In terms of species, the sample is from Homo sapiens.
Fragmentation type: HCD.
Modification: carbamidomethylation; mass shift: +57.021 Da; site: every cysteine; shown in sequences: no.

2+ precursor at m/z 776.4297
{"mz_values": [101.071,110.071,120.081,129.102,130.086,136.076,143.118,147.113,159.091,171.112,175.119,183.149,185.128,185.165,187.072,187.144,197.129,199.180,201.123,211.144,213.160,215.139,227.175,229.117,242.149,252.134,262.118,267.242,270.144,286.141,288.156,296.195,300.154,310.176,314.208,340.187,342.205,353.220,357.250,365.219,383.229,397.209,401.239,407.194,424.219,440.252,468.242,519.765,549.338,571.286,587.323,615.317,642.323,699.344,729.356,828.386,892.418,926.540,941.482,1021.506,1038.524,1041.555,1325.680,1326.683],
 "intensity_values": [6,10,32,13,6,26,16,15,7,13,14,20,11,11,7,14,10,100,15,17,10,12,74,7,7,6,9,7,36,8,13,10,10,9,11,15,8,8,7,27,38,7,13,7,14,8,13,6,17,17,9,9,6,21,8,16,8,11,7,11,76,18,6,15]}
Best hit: LISSIPLQ[+0.9840]GAFNYK
Match confidence: 0.99
PTMs: deamidation on Q8
Chemical formula: C73H114N16O21
Mass error: +6.7 ppm
Cleavages seen: 12 of 13
Organism: Homo sapiens
Precursor neutral mass: 1550.845 Da
Peak annotations: {"147.11": "y1", "310.18": "y2", "424.22": "y3", "571.29": "y4", "642.32": "y5", "699.34": "y6", "828.39": "y7", "941.48": "y8", "1038.52": "y9", "519.77": "y9^2+", "1325.68": "y12", "227.18": "b2", "314.21": "b3", "401.24": "b4", "129.10": "y1-18", "130.09": "y1-17", "407.19": "y3-17", "1021.51": "y9-17", "296.20": "b3-18", "383.23": "b4-18", "199.18": "a2", "183.15": "internal IP-28", "187.07": "internal Q[+0.9840]G", "201.12": "internal IS", "211.14": "internal IP", "262.12": "internal FN", "270.14": "internal ISS-18", "288.16": "internal ISS", "300.15": "internal LQ[+0.9840]G", "340.19": "internal PLQ[+0.9840]", "397.21": "internal PLQ[+0.9840]G", "468.24": "internal PLQ[+0.9840]GA", "615.32": "internal PLQ[+0.9840]GAF", "120.08": "immonium F", "136.08": "immonium Y"}